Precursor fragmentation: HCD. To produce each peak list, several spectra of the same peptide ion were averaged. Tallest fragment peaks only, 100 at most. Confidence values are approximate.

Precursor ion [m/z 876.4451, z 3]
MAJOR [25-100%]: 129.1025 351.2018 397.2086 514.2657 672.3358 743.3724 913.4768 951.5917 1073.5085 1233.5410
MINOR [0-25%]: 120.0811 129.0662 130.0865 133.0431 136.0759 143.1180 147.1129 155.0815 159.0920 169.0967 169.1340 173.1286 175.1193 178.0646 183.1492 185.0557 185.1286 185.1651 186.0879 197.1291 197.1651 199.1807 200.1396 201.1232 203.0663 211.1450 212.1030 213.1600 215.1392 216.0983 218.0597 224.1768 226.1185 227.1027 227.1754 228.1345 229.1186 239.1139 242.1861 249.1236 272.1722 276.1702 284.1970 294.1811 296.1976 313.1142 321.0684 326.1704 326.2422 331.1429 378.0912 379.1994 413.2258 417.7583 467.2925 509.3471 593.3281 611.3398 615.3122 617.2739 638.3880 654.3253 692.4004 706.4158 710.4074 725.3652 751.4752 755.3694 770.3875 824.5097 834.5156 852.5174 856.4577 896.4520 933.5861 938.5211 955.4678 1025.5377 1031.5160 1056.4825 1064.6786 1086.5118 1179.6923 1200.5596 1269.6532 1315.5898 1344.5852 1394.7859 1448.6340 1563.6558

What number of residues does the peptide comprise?
24 residues in total.

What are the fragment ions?
y1: 147.1129
y2: 294.1811
y3: 351.2018
y4: 514.2657
y5: 615.3122
y6: 672.3358
y7: 743.3724
y8: 856.4577
y9: 913.4768
y10: 1073.5085
y11: 1233.5410
y11++: 617.2739
y13: 1448.6340
y14: 1563.6558
b2: 242.1861
b5: 509.3471
b6: 638.3880
b7: 751.4752
b8: 852.5174
b9: 951.5917
b10: 1064.6786
b11: 1179.6923
b13: 1394.7859
y1-H2O: 129.1025
y1-NH3: 130.0865
y2-H2O: 276.1702
y4-NH3++: 249.1236
y6-H2O: 654.3253
y7-H2O: 725.3652
y9-NH3: 896.4520
y10-NH3: 1056.4825
b2-H2O: 224.1768
b8-H2O: 834.5156
b8-H2O++: 417.7583
b9-H2O: 933.5861
b9-H2O++: 467.2925
internal-AG: 129.0662
internal-PG: 155.0815
internal-TV-CO: 173.1286
internal-IP-CO: 183.1492
internal-DS-H2O: 185.0557
internal-IA: 185.1286
internal-VL-CO: 185.1651
internal-LT-H2O: 197.1291
internal-TV: 201.1232
internal-DS: 203.0663
internal-IP: 211.1450
internal-VL: 213.1600
internal-LT: 215.1392
internal-SQ: 216.0983
internal-C[+57.0215]G: 218.0597
internal-LD: 229.1186
internal-C[+57.0215]C[+57.0215]: 321.0684
internal-C[+57.0215]GI: 331.1429
internal-C[+57.0215]C[+57.0215]G: 378.0912
internal-PGLE: 397.2086
internal-PGLELT: 611.3398
imm F: 120.0811
imm C(cam): 133.0431
imm Y: 136.0759

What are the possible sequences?
1. KIPGLELTVLDSQC[+57.0215]C[+57.0215]GIAGTYGFK - 99%

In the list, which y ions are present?
y1, y2, y3, y4, y5, y6, y7, y8, y9, y10, y11, y13 and y14.

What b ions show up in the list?
b2, b5, b6, b7, b8, b9, b10, b11 and b13.

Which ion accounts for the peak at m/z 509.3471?
Ion b5 is the peak at m/z 509.3471: the first 5 residues (KIPGL), charge 1+.